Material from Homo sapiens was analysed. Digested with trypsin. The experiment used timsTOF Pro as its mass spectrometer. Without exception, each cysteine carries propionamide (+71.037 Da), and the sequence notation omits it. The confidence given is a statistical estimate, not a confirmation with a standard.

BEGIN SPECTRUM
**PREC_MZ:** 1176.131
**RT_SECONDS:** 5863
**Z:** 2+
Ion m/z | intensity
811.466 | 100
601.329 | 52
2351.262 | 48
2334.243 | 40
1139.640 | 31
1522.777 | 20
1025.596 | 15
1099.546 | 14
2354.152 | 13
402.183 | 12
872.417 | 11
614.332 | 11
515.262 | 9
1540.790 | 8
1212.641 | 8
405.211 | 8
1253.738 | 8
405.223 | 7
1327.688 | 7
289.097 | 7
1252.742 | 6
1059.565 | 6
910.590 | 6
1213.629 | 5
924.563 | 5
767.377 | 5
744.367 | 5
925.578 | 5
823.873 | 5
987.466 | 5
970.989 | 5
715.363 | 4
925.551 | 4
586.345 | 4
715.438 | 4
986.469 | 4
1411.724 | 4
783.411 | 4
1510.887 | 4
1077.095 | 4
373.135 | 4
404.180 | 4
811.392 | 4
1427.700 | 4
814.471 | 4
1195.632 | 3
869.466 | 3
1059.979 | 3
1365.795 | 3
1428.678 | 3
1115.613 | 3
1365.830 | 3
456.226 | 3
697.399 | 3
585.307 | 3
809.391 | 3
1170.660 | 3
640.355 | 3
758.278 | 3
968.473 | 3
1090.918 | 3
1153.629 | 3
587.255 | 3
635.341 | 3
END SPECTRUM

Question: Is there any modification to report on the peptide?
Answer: Negative.

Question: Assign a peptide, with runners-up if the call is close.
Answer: NCLIVEENLLNTLPLPVTER
Chance of being right: 0.99

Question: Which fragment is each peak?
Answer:
289.10  b2+
373.14  EEN internal
402.18  b3+
405.21  y3+
515.26  b4+
601.33  y5+
614.33  b5+
697.40  y6-NH3+
811.47  y7+
869.47  y15++
872.42  b7+
924.56  y8+
986.47  b8+
987.47  b8+ isotope
1025.60  y9+
1099.55  b9+
1139.64  y10+
1212.64  b10+
1252.74  y11+
1253.74  y11+ isotope
1365.80  y12+
1427.70  b12+
1522.78  b13-H2O+
1540.79  b13+
2351.26  p+

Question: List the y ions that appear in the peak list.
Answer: y3, y5, y7, y8, y9, y10, y11, y12 and y15.